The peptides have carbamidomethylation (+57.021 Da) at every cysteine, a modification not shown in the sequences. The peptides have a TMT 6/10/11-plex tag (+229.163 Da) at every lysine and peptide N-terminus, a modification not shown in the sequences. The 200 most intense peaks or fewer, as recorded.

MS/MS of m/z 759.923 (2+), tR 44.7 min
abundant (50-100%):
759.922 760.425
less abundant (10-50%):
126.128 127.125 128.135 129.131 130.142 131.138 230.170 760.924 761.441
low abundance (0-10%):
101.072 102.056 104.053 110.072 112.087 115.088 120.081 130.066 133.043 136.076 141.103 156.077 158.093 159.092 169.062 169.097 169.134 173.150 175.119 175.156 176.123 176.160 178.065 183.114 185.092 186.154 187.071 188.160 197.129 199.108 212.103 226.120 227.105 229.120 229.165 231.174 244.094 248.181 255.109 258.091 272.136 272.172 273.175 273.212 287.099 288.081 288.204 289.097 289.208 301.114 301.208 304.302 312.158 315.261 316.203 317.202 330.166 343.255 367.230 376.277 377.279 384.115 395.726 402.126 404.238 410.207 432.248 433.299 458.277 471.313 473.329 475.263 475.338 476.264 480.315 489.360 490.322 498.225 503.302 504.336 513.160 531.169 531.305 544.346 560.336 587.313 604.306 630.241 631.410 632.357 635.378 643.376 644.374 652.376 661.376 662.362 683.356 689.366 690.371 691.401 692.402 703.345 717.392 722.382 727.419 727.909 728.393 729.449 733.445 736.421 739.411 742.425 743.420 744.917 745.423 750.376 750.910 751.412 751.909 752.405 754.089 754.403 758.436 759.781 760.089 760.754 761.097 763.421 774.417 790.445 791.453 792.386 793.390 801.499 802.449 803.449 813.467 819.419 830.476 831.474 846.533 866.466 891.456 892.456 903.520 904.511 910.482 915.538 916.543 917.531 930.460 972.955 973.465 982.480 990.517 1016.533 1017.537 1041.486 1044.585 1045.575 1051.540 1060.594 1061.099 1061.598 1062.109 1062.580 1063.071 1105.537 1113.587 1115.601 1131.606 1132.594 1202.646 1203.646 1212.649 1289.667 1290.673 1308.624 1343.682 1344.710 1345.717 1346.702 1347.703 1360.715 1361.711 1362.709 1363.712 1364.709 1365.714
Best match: SSVGELLESVNR [99%]
Molecular formula: C61[13C]4H112N17[15N]O23; Share of listed intensity explained: 65%; Backbone bonds with an ion: 10 of 11; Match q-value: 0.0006; Protein: A-kinase anchor protein SPHKAP (Sphkap, P0C6C0); Precursor neutral mass: 1517.831 Da; Peptide ends: one end was not made by the enzyme; Order not fixed by the main ion series: V10-N11
Peak identities: 175.119 = y1; 475.263 = y4; 604.306 = y5; 717.392 = y6; 830.476 = y7; 1016.533 = y9; 1115.601 = y10; 1202.646 = y11; 317.202 = b1; 404.238 = b2; 503.302 = b3; 560.336 = b4; 689.366 = b5; 802.449 = b6; 915.538 = b7; 1044.585 = b8; 1131.606 = b9; 1344.710 = b11; 158.093 = y1-NH3; 272.136 = y2-NH3; 1113.587 = b9-H2O; 1212.649 = b10-H2O; 661.376 = a5; 750.910 = prec-H2O^2; 751.412 = prec-NH3^2; 759.922 = prec^2; 312.158 = internal LES-H2O; 330.166 = internal LES; 102.056 = Imm-E; 112.087 = Imm-R-NH3; 230.170 = cleaved tag; 126.128 = tag reporter; 127.125 = tag reporter; 128.135 = tag reporter; 129.131 = tag reporter; 130.142 = tag reporter; 131.138 = tag reporter; 176.123 = y1+i; 231.174 = cleaved tag+i; 476.264 = y4+i; 690.371 = b5+i; 751.909 = prec-NH3^2+i; 752.405 = prec-NH3^2+2i; 760.425 = prec^2+i; 760.924 = prec^2+2i; 803.449 = b6+i; 831.474 = y7+i; 916.543 = b7+i; 1017.537 = y9+i; 1203.646 = y11+i; 1345.717 = b11+i

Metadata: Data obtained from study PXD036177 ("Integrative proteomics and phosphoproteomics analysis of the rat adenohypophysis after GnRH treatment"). In terms of species, the sample is from Rattus norvegicus. Sample details: material: adenohypophysis; multiplexed conditions: negative control and GnRH (gonadorelin) treated. For digestion, trypsin was used. The fragmentation method was HCD, and the measurements were made on Q Exactive HF.